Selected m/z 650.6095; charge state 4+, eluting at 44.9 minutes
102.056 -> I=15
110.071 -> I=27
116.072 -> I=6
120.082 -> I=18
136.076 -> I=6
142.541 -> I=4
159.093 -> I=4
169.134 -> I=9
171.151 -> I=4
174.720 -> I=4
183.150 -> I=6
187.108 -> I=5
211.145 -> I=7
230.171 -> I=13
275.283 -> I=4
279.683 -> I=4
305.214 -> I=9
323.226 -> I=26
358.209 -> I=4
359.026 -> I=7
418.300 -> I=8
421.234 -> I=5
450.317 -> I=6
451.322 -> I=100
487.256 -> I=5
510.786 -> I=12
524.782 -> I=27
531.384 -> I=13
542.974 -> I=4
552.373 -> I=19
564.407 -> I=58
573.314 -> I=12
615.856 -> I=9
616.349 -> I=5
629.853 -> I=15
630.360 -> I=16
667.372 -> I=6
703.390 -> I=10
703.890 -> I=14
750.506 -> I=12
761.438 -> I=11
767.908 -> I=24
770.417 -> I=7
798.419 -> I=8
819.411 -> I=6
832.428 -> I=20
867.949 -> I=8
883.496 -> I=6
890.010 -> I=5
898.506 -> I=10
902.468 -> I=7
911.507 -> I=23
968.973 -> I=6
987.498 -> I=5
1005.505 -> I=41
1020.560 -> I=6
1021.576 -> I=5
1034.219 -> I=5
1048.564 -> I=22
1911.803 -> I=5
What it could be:
1) [+304.2071]-FSQMLHPIFEEASDVIK[+304.2071], probability 98%
Elemental formula: C107[13C]14H189N23[15N]4O33S; Theoretical neutral mass: 2598.4013 Da; Precursor mass error: +2.9 ppm; Matched intensity: 62%; Bond coverage: 13 of 16; Protein: Endoplasmic reticulum resident protein 44 (Erp44, Q9D1Q6); Neutral mass: 2598.409 Da
Labelled peaks: [(451.32, "y1"), (564.41, "y2"), (667.37, "b3"), (798.42, "b4"), (911.51, "b5"), (1048.56, "b6"), (524.78, "b6^2"), (573.31, "b7^2"), (629.85, "b8^2"), (703.39, "b9^2"), (767.91, "b10^2"), (832.43, "b11^2"), (867.95, "b12^2"), (968.97, "b14^2"), (902.47, "b13-H2O^2"), (770.42, "a4"), (1020.56, "a6"), (183.15, "int. PI-CO"), (211.15, "int. PI"), (487.26, "int. PIFE"), (102.06, "Imm-E"), (110.07, "Imm-H"), (120.08, "Imm-F"), (305.21, "tag ion"), (630.36, "b8^2 iso1"), (703.89, "b9^2 iso1")]

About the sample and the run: Material from Mus musculus was analysed. The sample: material: medial prefrontal cortex. Proteolytic enzyme: trypsin. Spectrometer: Orbitrap Fusion Lumos.